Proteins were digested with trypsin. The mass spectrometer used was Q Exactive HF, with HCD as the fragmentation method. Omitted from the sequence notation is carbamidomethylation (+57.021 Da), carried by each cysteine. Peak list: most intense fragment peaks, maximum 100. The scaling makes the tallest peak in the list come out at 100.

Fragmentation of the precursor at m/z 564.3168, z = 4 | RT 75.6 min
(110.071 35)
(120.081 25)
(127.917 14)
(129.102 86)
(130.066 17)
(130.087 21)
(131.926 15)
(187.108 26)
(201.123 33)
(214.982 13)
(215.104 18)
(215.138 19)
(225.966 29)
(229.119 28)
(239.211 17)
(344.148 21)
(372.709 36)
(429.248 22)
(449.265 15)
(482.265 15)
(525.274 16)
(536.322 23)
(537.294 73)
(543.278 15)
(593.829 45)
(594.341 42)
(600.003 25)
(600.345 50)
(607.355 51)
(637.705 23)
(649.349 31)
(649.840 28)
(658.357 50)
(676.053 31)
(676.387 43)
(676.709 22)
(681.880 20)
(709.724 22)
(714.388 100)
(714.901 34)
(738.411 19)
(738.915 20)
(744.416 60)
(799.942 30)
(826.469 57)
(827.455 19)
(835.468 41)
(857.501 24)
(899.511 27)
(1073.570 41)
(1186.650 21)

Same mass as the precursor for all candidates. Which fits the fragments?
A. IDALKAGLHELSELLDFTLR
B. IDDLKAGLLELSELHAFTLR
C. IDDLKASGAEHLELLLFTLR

Answer: B

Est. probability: 99%
What each peak is:
110.071 → immonium H
120.081 → immonium F
201.123 → a2
215.138 → internal-TL
229.119 → b2
344.148 → b3
372.709 → y6²⁺
429.248 → y7²⁺
536.322 → y4
537.294 → y9²⁺
593.829 → y10²⁺
600.003 → y16³⁺
607.355 → y5
637.705 → y17³⁺
649.349 → y11-H2O²⁺
649.840 → y11-NH3²⁺
658.357 → y11²⁺
676.053 → y18³⁺
676.387 → y18³⁺ M+1
714.388 → y19³⁺
714.901 → y12²⁺
744.416 → y6
799.942 → y14²⁺
826.469 → b8
835.468 → y15²⁺
857.501 → y7
899.511 → y16²⁺
1073.570 → y9
1186.650 → y10